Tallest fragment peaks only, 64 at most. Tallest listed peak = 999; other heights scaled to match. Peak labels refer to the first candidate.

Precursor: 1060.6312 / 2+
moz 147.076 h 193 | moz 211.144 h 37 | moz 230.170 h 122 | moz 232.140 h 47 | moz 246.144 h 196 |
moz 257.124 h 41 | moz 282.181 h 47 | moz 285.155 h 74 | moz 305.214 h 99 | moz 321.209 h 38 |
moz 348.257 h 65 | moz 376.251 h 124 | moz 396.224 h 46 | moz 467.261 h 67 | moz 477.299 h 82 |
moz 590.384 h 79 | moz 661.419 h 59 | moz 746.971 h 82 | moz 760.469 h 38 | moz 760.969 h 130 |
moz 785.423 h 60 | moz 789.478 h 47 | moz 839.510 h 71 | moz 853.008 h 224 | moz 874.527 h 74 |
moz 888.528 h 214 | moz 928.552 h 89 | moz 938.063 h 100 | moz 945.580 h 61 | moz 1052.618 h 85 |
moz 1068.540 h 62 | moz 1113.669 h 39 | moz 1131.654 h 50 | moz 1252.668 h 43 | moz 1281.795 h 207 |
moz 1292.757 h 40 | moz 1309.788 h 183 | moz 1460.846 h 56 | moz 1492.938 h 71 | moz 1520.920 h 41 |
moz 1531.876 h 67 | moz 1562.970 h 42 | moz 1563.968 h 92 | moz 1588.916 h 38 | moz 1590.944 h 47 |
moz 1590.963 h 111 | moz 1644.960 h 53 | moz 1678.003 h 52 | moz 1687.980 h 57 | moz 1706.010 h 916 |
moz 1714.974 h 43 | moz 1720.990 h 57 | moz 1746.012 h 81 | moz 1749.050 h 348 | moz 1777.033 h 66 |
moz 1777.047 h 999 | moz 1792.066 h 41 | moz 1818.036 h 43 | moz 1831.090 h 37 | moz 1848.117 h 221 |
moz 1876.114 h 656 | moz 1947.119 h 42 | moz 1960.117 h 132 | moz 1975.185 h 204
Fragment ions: y1 +Q (147.076), y2 +V (246.144), b1 +(tmtpro)-A (376.251), b2 +T (477.299), b3 +L (590.384), b4 +A (661.419), b5 +Q (789.478), b6 +R (945.580), b8 +PA (1113.669), b10 +PV (1309.788), b12²⁺ +PL (760.469), b13 +A (1590.963), b14²⁺ +N (853.008), b15²⁺ +A (888.528), b16²⁺ +V (938.063), b6-NH3 (928.552), b10-NH3 (1292.757), b14-NH3 (1687.980), a1 (348.257), a10 (1281.795), a13 (1562.970), internal ANA (257.124), internal PLA (282.181), internal NAV (285.155), internal PLAN (396.224), internal PLANA (467.261), whole tag (305.214)
First choice: (tmtpro)-ATLAQRPAPVPLANAVVQ (almost certain)
Monoisotopic mass: 2119.2438 Da | Cleavages seen: 14 of 17 | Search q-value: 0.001 | Protein match: MYG1 exonuclease (Myg1, Q9JK81) | Neutral mass: 2119.248 Da

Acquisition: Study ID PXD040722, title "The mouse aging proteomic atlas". The sample is from Mus musculus. Sample details: strain: C57BL/6J; genotype: wild type; mixed in run: ages 6, 15, 24 and 30 months. The sample was digested using trypsin. MS/MS acquired on Orbitrap Fusion Lumos.